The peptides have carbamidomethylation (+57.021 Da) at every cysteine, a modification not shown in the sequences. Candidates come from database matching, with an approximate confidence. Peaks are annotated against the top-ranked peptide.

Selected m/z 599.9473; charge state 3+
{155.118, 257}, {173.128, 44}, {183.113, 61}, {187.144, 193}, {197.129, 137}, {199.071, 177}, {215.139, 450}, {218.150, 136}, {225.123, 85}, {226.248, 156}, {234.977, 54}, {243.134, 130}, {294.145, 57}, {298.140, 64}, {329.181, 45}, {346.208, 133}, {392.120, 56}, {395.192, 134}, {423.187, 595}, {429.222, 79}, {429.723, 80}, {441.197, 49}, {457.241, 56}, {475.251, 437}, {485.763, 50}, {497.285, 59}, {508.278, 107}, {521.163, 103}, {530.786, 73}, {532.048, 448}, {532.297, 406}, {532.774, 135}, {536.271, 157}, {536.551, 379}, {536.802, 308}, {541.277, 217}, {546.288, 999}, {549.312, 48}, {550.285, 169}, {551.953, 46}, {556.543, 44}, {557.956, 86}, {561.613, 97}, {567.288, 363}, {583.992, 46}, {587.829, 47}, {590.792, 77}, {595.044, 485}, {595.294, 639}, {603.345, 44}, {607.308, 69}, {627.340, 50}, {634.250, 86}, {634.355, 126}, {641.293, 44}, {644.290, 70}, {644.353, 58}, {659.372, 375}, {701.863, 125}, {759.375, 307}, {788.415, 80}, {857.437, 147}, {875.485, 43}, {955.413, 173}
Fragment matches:
475.251,y5+
603.345,y6+
530.786,y10++
644.353,y12++
701.863,y13++
759.375,y14++
457.241,y5-H2O+
183.113,b2-H3PO4+
298.140,b3-H3PO4+
567.288,p-H3PO4+++
Best candidate: S[Phospho]LDDNLNETLKPGSSK
Estimated probability: 0.90
Modifications: phosphorylation on S1
Calculated monoisotopic mass: 1796.8193 Da
Precursor mass error: +0.4 ppm
Share of listed intensity explained: 14%
Bond coverage: 6 of 15
Source protein: Calmodulin-binding domain-containing protein (At5g39380, A0A654G6U6)
Protein positions: 81-96
Measured neutral mass: 1796.820 Da
Residues the ladder does not order: S1-L2, N5-L6, N7-L10, P12-K16

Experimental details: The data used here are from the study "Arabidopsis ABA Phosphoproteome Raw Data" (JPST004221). Taxon: Arabidopsis thaliana. Enzyme used for proteolysis: trypsin. MS instrument: Q Exactive | fragmentation: HCD.